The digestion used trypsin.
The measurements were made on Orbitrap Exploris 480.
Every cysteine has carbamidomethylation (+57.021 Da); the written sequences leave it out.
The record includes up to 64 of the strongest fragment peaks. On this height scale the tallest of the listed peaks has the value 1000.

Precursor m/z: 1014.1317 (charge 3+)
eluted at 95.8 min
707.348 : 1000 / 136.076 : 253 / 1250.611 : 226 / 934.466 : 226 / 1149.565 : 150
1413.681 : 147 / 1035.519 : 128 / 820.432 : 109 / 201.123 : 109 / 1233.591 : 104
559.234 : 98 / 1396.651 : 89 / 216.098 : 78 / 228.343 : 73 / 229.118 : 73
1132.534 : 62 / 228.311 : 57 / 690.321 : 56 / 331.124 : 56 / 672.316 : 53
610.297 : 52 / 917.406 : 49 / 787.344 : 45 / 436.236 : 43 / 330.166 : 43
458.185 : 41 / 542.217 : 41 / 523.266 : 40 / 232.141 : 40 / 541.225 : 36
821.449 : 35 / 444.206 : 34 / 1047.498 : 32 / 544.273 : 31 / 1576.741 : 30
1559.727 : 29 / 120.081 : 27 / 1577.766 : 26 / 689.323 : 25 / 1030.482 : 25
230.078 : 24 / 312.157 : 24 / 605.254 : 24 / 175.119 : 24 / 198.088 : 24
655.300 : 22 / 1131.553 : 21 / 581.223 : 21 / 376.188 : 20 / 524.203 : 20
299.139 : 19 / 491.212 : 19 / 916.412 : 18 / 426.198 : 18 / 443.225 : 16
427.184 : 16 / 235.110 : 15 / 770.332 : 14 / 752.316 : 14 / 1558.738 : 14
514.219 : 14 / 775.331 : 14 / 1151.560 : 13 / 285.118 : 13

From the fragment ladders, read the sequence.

The precursor ion (m/z 1014.1317, charge 3+) has a neutral mass of 3039.373 Da.

y series, C-terminal residue first, counted from water plus a proton (19.018):
y1 175.119: +156.101 = R
y2 232.141: +57.022 = G
y4 436.236: +204.095 = possibly F + G
y5 523.266: +87.030 = S
y6 610.297: +87.031 = S
y7 707.348: +97.051 = P
y8 820.432: +113.084 = L/I
y9 934.466: +114.034 = N
y10 1035.519: +101.053 = T
y11 1149.565: +114.046 = N
y12 1250.611: +101.046 = T
y13 1413.681: +163.070 = Y
y14 1576.741: +163.060 = Y
Intact peptide (MH+) less the final y ion: 1463.64 = residues left unassigned

b series, reading in from the N-terminus, initial value a proton (1.007):
b2 229.118: +228.111 = possibly D + L/I, or E + V, or M + P
b3 330.166: +101.048 = T
b4 444.206: +114.040 = N
b5 559.234: +115.028 = D
b6 672.316: +113.082 = L/I
b7 787.344: +115.028 = D
b9 1047.498: +260.154 = possibly F + L/I

Given the precursor mass, the b ion at 1047.498 and the y ion at 1576.741 break bonds that are 417.15 apart: residues left unassigned

Partial sequence: <228.111>TNDLD<260.154><417.15>YYTNTNLPSS<204.095>GR. Each L may be isoleucine.

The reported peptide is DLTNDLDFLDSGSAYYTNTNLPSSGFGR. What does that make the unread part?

- DL: calculated 228.111, observed 228.111
- FL: calculated 260.152, observed 260.154
- DSGSA: calculated 417.150, observed 417.15
- GF: calculated 204.090, observed 204.095
Whole peptide: calculated 3039.373 Da, measured 3039.373.

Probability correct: 99%
Labelled peaks:
y1+	175.119
y2+	232.141
y4+	436.236
y5+	523.266
y6+	610.297
y7+	707.348
y8+	820.432
y9+	934.466
y10+	1035.519
y11+	1149.565
y12+	1250.611
y13+	1413.681
y14+	1576.741
b2+	229.118
b3+	330.166
b4+	444.206
b5+	559.234
b6+	672.316
b7+	787.344
b9+	1047.498
y7-NH3+	690.321
y11-H2O+	1131.553
y11-NH3+	1132.534
y12-NH3+	1233.591
y13-NH3+	1396.651
y14-H2O+	1558.738
y14-NH3+	1559.727
b3-H2O+	312.157
b4-H2O+	426.198
b4-NH3+	427.184
b5-H2O+	541.225
b5-NH3+	542.217
b6-NH3+	655.300
b8-H2O+	916.412
b9-NH3+	1030.482
a2+	201.123
int(TN-H2O)	198.088
int(TN)	216.098
int(ND)	230.078
int(AY)	235.110
int(TND)	331.124
int(LDF)	376.188
int(NTNL)	443.225
int(NDLD)	458.185
int(DLDF)	491.212
imm. F	120.081
imm. Y	136.076